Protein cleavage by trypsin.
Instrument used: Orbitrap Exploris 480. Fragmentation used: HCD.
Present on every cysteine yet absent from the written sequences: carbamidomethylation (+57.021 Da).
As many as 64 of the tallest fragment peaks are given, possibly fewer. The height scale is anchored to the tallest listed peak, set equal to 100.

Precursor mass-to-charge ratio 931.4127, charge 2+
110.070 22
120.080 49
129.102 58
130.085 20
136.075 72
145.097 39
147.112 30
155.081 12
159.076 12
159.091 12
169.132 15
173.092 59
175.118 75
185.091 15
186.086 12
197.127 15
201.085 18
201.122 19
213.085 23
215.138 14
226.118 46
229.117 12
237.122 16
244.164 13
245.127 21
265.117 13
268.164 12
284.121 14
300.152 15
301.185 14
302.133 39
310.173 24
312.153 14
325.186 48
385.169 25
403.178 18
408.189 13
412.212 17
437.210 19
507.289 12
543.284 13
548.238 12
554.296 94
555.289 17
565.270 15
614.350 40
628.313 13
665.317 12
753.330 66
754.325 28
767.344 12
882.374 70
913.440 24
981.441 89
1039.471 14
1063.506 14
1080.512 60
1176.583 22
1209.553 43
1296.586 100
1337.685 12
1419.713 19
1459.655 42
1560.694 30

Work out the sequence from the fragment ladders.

Given a precursor m/z of 931.4127 and a charge of 2+, the neutral mass equals 1860.811 Da.

y-ion ladder, read starting at the C-terminus, from H2O plus a proton (19.018):
y1 175.118: +156.100 = R
y3 437.210: +262.092 = tentatively D + F, or M + M, order unknown
y4 565.270: +128.060 = Q
y6 753.330: +188.060 = tentatively G + M, or S + T, order unknown
y7 882.374: +129.044 = E
y8 981.441: +99.067 = V
y9 1080.512: +99.071 = V
y10 1209.553: +129.041 = E
y11 1296.586: +87.033 = S
y12 1459.655: +163.069 = Y
y13 1560.694: +101.039 = T
The last y ion falls 301.12 short of MH+, which corresponds to tentatively D + W, order unknown

b ladder, read from the N-terminal end, beginning with a proton (1.007):
b2 173.092: +172.085 = tentatively A + T, order unknown
b3 302.133: +129.041 = E
b4 403.178: +101.045 = T

From these steps alone: [172.085 Da]ETYSEVVE[188.060 Da]Q[262.092 Da]R.

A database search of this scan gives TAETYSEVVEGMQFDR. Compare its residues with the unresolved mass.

172.085: TA, 172.085 by calculation
188.060: GM, 188.062 by calculation
262.092: FD, 262.095 by calculation
Calculated mass 1860.820 Da; observed 1860.811 Da.

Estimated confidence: 0.99
Annotation: y11 = 1296.586; y8 = 981.441; y1 = 175.118; Y immonium = 136.075; y7 = 882.374; y6 = 753.330; y9 = 1080.512; b2 = 173.092; F immonium = 120.080; y10 = 1209.553; y12 = 1459.655; a2 = 145.097; b3 = 302.133; y13 = 1560.694; b4-H2O = 385.169; y3 = 437.210; int EV-CO = 201.122; b4 = 403.178; int AE = 201.085; int TY-CO = 237.122; y4 = 565.270; b3-H2O = 284.121; int TY = 265.117; b5-H2O = 548.238; b2-H2O = 155.081; int EV = 229.117